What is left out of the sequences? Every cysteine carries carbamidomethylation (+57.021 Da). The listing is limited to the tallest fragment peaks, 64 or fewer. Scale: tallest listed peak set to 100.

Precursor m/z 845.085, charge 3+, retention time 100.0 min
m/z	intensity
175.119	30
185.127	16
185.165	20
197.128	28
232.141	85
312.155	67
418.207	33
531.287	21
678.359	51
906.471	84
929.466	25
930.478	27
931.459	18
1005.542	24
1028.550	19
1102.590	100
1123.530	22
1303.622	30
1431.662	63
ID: IAGPGREFLMDDEPVDIFIADGR
Confidence: fairly high, 90%
Not ruled out: none in contention
Modified residues: none
Chemical formula: C112H173N29O36S
Theoretical neutral mass: 2532.2319 Da
Matched intensity: 79%
Backbone bonds with an ion: 9 of 22
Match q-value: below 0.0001
Assigned peaks: 175.119 = y_1; 232.141 = y_2; 418.207 = y_4; 531.287 = y_5; 678.359 = y_6; 906.471 = y_8; 1005.542 = y_9; 1102.590 = y_10; 185.127 = b_2; 1431.662 = b_13; 197.128 = PV internal; 312.155 = PVD internal

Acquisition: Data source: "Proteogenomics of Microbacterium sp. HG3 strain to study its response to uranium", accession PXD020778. The material is from Microbacterium sp. Conditions of this sample: strain: HG3. For digestion, trypsin was used. For these measurements the instrument was Q Exactive HF.